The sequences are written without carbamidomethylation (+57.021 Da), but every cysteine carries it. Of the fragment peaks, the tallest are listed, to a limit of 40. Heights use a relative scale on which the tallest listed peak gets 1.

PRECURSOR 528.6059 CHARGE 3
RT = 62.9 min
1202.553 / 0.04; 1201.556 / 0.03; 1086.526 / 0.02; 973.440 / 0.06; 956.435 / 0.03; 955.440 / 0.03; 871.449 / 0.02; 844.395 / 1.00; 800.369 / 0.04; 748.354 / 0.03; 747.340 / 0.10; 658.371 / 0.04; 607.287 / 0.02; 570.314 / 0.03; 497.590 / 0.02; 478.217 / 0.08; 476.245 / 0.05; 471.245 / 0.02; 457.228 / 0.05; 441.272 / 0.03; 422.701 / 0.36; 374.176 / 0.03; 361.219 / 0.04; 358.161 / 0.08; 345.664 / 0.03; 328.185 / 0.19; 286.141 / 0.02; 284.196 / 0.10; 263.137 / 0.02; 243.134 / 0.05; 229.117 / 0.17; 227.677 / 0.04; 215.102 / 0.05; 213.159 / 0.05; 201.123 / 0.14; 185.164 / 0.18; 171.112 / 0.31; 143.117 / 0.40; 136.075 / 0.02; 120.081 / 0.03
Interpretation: AVLVDLEPGT[-18.0106]MDSVR
Chance of being right: 90%
Modified residues: dehydration on T10
Error: -4.2 ppm
Explained intensity: 90%
Measured neutral mass: 1582.796 Da
Residues whose order the peaks leave open: A1-V2, S13-R15
Labelled peaks:
ion	m/z
y3	361.219
y4	476.245
y5	607.287
y6 2+	345.664
y7	747.340
y7 2+	374.176
y8	844.395
y8 2+	422.701
y9	973.440
y10	1086.526
y11	1201.556
b2	171.112
b3	284.196
y9-H2O 2+	478.217
a2	143.117
VL-CO internal	185.164
DL-CO internal	201.123
VL internal	213.159
VD internal	215.102
DL internal	229.117
LE internal	243.134
LVD internal	328.185
DLE internal	358.161
LVDL internal	441.272
VDLE internal	457.228
y11 isotope	1202.553

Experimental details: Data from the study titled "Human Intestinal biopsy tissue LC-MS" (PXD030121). The sample material stems from Homo sapiens. Recorded for this sample: material: colon biopsy tissue; clinical group: severe ulcerative colitis; treatment: none (no infliximab history). Digestion protease: trypsin. For these measurements the instrument was Orbitrap Exploris 480 and fragmentation was done by HCD.